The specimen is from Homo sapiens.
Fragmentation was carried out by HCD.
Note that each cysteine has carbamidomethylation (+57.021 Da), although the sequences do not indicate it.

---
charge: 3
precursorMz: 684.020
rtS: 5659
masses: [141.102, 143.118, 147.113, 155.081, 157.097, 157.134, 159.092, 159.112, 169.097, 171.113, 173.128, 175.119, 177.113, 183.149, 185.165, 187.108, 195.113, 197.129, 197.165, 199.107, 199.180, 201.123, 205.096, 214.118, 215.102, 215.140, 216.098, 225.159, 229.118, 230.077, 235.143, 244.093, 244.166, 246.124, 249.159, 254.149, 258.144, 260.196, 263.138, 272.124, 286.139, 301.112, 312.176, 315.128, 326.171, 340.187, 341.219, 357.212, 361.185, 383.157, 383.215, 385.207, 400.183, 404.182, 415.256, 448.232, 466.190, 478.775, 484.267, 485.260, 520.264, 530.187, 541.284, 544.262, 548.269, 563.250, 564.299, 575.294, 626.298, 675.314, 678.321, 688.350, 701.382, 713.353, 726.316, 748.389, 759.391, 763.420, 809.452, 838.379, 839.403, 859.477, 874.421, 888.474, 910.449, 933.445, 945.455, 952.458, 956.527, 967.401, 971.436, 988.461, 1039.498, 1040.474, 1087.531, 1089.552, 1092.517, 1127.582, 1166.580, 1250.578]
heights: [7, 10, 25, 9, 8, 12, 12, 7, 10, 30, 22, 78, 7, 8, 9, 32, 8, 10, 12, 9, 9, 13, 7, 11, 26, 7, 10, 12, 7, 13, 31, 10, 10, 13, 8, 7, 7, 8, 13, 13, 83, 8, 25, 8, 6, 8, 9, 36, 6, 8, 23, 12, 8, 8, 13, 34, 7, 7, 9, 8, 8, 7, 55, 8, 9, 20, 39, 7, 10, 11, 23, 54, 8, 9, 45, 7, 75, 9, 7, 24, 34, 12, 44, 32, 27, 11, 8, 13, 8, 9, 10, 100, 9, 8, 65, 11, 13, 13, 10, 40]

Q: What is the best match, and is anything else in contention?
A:
1. SLSKLGDVYVNDAFGTAHR (0.99)

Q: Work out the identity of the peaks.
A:
- y1 +R, 175.12
- y2 +H, 312.18
- y3 +A, 383.22
- y4 +T, 484.27
- y5 +G, 541.28
- y6 +F, 688.35
- y7 +A, 759.39
- y8 +D, 874.42
- y9 +N, 988.46
- y10 +V, 1087.53
- y10 2+, 544.26
- y11 +Y, 1250.58
- b2 +SL, 201.12
- b7, 701.38
- y9-NH3, 971.44
- a2, 173.13
- int(GDV), 272.12
- int(LGD), 286.14
- int(NDA), 301.11
- int(LGDV), 385.21
- int(VNDA), 400.18

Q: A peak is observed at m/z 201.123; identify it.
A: Ion b2 is the peak at m/z 201.123: the first 2 residues (SL), charge 1+.

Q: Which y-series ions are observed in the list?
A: y1, y2, y3, y4, y5, y6, y7, y8, y9, y10 and y11.

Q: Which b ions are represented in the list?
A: b2 and b7.

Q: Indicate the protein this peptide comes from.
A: Phosphoglycerate kinase 1 (PGK1, P00558), residues 153 to 171 (not unique: other genes encoding it, 1).